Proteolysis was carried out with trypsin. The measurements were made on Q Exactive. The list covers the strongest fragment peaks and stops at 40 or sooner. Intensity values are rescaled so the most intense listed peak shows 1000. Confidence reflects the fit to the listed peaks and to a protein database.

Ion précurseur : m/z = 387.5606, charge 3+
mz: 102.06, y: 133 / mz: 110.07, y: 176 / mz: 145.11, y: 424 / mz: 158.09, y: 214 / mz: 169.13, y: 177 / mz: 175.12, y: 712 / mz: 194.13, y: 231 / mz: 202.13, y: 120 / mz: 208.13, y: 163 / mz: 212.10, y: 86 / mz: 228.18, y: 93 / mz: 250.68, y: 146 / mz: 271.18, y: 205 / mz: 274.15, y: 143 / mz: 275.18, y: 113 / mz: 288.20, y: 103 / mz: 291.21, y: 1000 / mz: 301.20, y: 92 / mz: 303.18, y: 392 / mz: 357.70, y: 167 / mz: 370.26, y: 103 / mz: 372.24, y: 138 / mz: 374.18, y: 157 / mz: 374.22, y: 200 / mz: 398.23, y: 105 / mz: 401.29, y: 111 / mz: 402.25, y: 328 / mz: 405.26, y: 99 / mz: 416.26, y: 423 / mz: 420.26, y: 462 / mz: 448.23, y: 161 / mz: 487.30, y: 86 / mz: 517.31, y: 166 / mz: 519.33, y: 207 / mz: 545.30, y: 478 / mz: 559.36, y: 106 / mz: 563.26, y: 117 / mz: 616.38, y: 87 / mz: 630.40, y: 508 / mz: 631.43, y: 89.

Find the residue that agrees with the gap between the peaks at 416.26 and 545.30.
Peak-to-peak difference 129.04; matches glutamate (E), residue mass 129.04.

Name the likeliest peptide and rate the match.
[iTRAQ4plex]-GTLEPVEK[iTRAQ4plex] (0.90)

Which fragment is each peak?
291.21 [y1]; 420.26 [y2]; 519.33 [y3]; 616.38 [y4]; 202.13 [b1]; 303.18 [b2]; 416.26 [b3]; 545.30 [b4]; 402.25 [y2-H2O]; 275.18 [a2]; 517.31 [a4]; 102.06 [immonium E]; 145.11 [cleaved tag]

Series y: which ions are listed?
y1, y2, y3 and y4.

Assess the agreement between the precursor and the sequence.
The computed m/z is 387.5637; the error is therefore -8.0 ppm.

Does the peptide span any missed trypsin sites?
The peptide contains none.